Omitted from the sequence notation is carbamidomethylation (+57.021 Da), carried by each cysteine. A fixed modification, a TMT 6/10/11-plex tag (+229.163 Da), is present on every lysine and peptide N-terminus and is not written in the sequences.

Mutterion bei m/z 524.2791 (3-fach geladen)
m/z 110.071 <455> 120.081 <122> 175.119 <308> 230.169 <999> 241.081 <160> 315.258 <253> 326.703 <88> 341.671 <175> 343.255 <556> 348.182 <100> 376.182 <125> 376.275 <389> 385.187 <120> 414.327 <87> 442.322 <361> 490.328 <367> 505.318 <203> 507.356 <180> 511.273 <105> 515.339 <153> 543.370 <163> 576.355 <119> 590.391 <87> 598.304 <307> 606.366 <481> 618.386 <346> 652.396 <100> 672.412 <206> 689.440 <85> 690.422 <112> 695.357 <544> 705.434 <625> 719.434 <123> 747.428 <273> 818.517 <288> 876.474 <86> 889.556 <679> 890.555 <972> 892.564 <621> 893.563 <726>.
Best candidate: LFQEEPSAQHR
Match confidence: very strong, 99%
Calculated mass: 1569.8102 Da; Precursor mass error: +3.3 ppm; Intensity explained: 41%; Bonds covered: 8 of 10; Observed mass: 1569.815 Da; Stretches of unproven order: A8-H10
Peak labels: 110.071 is imm. H, 120.081 is imm. F, 175.119 is y1, 230.169 is intact tag, 315.258 is a1, 343.255 is b1, 348.182 is y6^2+, 490.328 is b2, 511.273 is y4, 590.391 is a3, 598.304 is y5, 618.386 is b3, 695.357 is y6, 719.434 is a4, 747.428 is b4, 876.474 is b5

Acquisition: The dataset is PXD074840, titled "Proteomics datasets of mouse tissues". The sample was obtained from Mus musculus. Conditions of this sample: strain: C57BL/6N; sex: male and female mixed in TMT set. Peptides were generated by digestion with trypsin. Data were collected with HCD fragmentation on Orbitrap Exploris 240.